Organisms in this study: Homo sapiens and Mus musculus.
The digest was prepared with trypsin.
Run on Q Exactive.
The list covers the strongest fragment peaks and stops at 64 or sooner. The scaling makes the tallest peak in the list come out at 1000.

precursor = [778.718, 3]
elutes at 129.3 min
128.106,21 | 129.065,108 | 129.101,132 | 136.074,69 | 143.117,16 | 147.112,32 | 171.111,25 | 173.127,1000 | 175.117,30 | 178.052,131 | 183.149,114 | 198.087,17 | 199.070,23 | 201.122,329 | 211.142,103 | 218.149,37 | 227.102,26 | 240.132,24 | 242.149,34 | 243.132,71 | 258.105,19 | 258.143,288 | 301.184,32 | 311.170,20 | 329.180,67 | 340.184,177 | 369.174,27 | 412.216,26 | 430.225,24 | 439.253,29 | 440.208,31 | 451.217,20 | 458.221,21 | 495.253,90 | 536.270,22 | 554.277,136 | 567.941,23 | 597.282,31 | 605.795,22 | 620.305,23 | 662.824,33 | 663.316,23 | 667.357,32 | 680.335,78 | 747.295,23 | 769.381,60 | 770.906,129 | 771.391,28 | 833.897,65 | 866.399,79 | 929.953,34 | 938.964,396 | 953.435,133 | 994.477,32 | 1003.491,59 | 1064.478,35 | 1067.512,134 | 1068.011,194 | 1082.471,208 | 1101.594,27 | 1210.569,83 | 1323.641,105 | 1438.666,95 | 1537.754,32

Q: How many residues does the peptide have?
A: Peptide length = 23 residues.

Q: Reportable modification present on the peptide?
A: No, there is none to report.

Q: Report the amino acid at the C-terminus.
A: Lysine [K].

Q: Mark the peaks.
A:
129.065 internal GA
129.101 y1-H2O+
136.074 immonium Y
143.117 internal LG-CO
147.112 y1+
171.111 internal LG
173.127 a2+
183.149 internal PL-CO
201.122 b2+
211.142 internal PL
218.149 y2+
227.102 internal EP
240.132 b3-H2O+
242.149 internal LGA
243.132 internal LE
258.105 internal GAE
258.143 b3+
301.184 a4+
311.170 b4-H2O+
329.180 b4+
340.184 internal EPL
430.225 a5+
439.253 internal PLEV
440.208 b5-H2O+
458.221 b5+
495.253 y5+
554.277 internal PLEVD
597.282 y12-NH3++
605.795 y12++
663.316 y7-NH3+
680.335 y7+
769.381 y15++
833.897 y16++
866.399 y9+
929.953 y18-H2O++
938.964 y18++
953.435 y10+
994.477 y19-H2O++
1003.491 y19++
1064.478 y11-H2O+
1067.512 y21++
1068.011 y21++ isotope
1082.471 y11+
1210.569 y12+
1323.641 y13+
1438.666 y14+
1537.754 y15+

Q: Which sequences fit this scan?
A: SLGAEPLEVDLKESGEGQGGYAK (confident)